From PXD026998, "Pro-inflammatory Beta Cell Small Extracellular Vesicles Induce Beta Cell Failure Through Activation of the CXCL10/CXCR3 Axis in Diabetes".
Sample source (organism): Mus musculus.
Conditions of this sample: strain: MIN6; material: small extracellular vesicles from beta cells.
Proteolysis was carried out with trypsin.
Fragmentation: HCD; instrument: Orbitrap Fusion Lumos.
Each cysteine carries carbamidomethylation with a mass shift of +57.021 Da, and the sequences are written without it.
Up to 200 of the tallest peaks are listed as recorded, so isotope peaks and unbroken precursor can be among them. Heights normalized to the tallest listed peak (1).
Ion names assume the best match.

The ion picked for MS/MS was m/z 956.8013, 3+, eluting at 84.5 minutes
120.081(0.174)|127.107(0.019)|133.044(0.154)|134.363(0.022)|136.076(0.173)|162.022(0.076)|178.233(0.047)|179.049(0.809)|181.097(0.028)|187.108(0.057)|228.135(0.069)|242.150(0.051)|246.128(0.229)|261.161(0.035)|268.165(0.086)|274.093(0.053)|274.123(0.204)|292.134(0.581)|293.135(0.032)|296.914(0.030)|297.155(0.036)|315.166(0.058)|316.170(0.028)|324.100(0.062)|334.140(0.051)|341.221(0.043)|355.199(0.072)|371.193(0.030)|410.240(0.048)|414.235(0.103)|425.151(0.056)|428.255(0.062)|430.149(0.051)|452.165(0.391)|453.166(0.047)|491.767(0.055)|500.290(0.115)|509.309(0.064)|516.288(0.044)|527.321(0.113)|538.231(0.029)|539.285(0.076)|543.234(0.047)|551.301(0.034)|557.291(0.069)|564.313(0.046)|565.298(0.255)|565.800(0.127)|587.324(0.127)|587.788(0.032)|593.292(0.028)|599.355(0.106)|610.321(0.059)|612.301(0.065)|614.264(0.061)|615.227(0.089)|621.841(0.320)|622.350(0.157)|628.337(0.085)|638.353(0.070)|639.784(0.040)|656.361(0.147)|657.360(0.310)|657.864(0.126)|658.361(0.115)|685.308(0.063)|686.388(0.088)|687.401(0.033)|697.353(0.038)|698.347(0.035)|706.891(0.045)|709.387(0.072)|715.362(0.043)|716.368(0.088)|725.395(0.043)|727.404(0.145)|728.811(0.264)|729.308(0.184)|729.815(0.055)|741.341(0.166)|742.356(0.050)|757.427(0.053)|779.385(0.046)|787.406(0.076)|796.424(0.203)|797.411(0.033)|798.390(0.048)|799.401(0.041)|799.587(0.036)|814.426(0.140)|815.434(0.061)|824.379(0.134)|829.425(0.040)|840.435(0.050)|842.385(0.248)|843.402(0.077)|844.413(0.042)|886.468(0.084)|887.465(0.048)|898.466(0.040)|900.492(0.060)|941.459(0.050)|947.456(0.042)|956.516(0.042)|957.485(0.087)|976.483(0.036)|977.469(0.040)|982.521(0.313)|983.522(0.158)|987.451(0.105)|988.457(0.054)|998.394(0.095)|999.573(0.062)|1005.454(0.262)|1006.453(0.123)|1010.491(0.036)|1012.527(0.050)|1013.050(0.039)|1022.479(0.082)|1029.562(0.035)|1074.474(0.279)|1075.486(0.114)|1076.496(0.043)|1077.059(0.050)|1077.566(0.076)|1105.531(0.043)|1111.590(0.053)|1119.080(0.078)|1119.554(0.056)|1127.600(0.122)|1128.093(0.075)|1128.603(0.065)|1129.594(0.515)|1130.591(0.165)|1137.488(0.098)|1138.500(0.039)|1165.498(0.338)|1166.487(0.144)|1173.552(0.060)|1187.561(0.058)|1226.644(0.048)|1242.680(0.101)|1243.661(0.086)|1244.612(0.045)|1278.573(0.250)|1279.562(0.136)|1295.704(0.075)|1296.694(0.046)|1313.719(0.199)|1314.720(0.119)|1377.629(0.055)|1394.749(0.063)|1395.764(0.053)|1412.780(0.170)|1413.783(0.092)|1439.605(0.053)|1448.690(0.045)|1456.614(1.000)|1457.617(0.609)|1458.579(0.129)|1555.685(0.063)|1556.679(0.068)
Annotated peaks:
  179.049 y1 +C
  292.134 y2 +I
  452.165 y3 +C
  615.227 y4 +Y
  1456.614 y11
  728.811 y11(2+)
  1555.685 y12 +V
  187.108 b2 +VS
  414.235 b4 +VQ
  527.321 b5 +L
  656.361 b6 +E
  727.404 b7 +A
  814.426 b8 +S
  982.521 b10 +PA
  1129.594 b11 +F
  1242.680 b12 +L
  1313.719 b13 +A
  1412.780 b14 +V
  1012.527 b19(2+)
  1077.059 b20(2+) +E
  1127.600 b21(2+) +T
  274.123 y2-H2O
  1439.605 y11-NH3
  268.165 b3-H2O
  509.309 b5-H2O
  638.353 b6-H2O
  709.387 b7-H2O
  796.424 b8-H2O
  797.411 b8-NH3
  1111.590 b11-H2O
  1295.704 b13-H2O
  1394.749 b14-H2O
  1119.080 b21-NH3(2+)
  228.135 internal-VQ
  242.150 internal-QL
  261.161 internal-FL
  297.155 internal-SVQ-H2O
  315.166 internal-SVQ
  316.170 internal-PAF
  324.100 internal-YC
  341.221 internal-VQL
  355.199 internal-PEK
  371.193 internal-QLE
  425.151 internal-TYC
  428.255 internal-SVQL
  500.290 internal-PAFLA
  538.231 internal-TYCI
  599.355 internal-PAFLAV
  612.301 internal-PEKEQ
  741.341 internal-PEKEQE
  120.081 imm. F
  133.044 imm. C(cam)
  136.076 imm. Y
  293.135 y2 isotope
  453.166 y3 isotope
  729.308 y11(2+) isotope
  729.815 y11(2+) 2nd isotope
  815.434 b8 isotope
  983.522 b10 isotope
  1077.566 b20(2+) isotope
  1128.093 b21(2+) isotope
  1128.603 b21(2+) 2nd isotope
  1130.591 b11 isotope
  1314.720 b13 isotope
  1395.764 b14-H2O isotope
  1413.783 b14 isotope
  1457.617 y11 isotope
  1556.679 y12 isotope
Proposed peptide: VSVQLEASPAFLAVPEKEQETYCIC (0.99)
Modified residues: only the fixed ones
Monoisotopic mass: 2867.3721 Da
Error: +3.5 ppm
Matched intensity: 56%
Bond coverage: 17 of 24
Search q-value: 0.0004
Protein's organism: Bos taurus
Termini: one end was not made by the enzyme